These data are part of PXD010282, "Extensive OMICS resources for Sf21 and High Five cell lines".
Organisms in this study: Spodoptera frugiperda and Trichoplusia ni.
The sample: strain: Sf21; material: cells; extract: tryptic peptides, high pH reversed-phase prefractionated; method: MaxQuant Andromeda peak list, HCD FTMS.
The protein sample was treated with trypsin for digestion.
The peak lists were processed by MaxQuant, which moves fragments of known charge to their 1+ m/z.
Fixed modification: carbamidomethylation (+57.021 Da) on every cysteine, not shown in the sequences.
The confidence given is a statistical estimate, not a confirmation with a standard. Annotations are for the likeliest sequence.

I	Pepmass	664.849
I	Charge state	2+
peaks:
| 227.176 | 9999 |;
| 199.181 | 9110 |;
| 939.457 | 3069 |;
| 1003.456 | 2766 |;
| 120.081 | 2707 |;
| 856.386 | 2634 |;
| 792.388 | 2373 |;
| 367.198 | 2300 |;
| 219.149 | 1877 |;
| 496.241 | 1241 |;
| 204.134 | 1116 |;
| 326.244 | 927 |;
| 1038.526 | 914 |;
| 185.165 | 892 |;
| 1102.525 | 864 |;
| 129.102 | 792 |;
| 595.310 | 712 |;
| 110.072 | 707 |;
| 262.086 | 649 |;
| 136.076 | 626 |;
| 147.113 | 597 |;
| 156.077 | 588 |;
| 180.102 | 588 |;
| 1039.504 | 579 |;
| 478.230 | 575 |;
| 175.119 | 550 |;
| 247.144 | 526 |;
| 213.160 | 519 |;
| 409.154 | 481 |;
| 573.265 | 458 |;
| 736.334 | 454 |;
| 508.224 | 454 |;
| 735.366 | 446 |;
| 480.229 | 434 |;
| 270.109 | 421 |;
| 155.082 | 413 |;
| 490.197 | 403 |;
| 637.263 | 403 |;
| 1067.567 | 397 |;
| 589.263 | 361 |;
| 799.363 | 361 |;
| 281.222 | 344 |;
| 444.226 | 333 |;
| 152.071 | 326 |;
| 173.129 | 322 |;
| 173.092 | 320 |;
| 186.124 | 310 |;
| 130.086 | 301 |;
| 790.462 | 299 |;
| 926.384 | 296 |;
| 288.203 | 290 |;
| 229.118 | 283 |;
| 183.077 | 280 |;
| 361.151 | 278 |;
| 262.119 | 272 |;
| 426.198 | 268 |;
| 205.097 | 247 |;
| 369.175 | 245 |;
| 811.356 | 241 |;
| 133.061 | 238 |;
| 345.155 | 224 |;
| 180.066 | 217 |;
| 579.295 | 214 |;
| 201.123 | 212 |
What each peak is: y1 +K at 147.113; y2 +G at 204.134; y3 +Y at 367.198; y4 +E at 496.241; y5 +V at 595.310; y7 +GM[Oxidation] at 799.363; y8 +G at 856.386; y9 +F at 1003.456; y10 +V at 1102.525; b2 +LL at 227.176; b3 +V at 326.244; y1-H2O at 129.102; y1-NH3 at 130.086; y2-H2O at 186.124; y4-H2O at 478.230; y7-CH4SO at 735.366; y8-CH4SO at 792.388; y9-CH4SO at 939.457; y10-CH4SO at 1038.526; a2 at 199.181; int. LV-CO at 185.165; int. VE-CO at 201.123; int. FG at 205.097; int. LV at 213.160; int. VF-CO at 219.149; int. VE at 229.118; int. VF at 247.144; int. GGM[Oxidation] at 262.086; int. FGG at 262.119; int. GGM[Oxidation]V at 361.151; int. FGGM[Oxidation] at 409.154; Imm-F at 120.081; Imm-Y at 136.076
Suggested sequence: LLVFGGM[Oxidation]VEYGK
Probability correct: 99%
Chemical formula: C62H97N13O17S | Calculated mass: 1327.6846 Da | Backbone bonds with an ion: 9 of 11 | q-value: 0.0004 | Neutral mass: 1327.683 Da